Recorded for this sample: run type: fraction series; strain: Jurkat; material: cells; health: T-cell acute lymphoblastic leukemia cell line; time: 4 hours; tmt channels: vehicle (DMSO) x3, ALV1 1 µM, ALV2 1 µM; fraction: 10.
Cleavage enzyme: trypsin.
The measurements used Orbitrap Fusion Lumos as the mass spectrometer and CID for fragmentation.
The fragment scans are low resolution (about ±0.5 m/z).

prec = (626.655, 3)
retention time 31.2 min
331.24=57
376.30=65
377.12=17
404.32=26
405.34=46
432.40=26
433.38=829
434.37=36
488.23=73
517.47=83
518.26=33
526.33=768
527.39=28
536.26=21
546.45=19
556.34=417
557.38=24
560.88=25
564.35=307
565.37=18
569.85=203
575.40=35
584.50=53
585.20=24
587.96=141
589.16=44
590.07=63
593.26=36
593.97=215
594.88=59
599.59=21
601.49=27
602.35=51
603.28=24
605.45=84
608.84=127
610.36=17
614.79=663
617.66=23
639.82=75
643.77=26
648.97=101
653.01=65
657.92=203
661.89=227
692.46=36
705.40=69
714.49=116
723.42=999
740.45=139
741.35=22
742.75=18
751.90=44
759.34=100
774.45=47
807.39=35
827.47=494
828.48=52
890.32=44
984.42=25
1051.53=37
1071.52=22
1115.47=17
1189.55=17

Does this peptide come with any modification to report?
Yes. Modification list: a TMT 6/10/11-plex tag on the N-terminus, oxidation on M8 and a TMT 6/10/11-plex tag on K13.

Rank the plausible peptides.
(+229.16)-TPQPSSPM(+15.99)DQMGK(+229.16) (prob. 99%)

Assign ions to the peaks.
331.24 b1, 376.30 y1, 377.12 y1 iso1, 404.32 y5 2+, 433.38 y2, 434.37 y2 iso1, 517.47 y7-H2O 2+, 526.33 y7 2+, 536.26 b8 2+, 556.34 b3, 557.38 b3 iso1, 564.35 y3, 565.37 y3 iso1, 569.85 y8 2+, 593.97 b9 2+, 648.97 b10-H2O 2+, 657.92 b10 2+, 661.89 y10 2+, 692.46 y4, 714.49 b11-H2O 2+, 723.42 b11 2+, 740.45 b5, 741.35 b5 iso1, 751.90 b12 2+, 774.45 y12 2+, 807.39 y5, 827.47 b6, 828.48 b6 iso1, 1051.53 y7, 1071.52 b8

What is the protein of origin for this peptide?
AT-rich interactive domain-containing protein 1A (ARID1A, O14497), residues 377 to 389.

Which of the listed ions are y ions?
y1, y2, y3, y4, y5, y7, y8, y10 and y12.

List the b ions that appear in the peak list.
b1, b3, b5, b6, b8, b9, b10, b11 and b12.

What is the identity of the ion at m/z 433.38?
The peak at m/z 433.38 is the ion y2, which here means the last 2 residues (GK), charge 1+.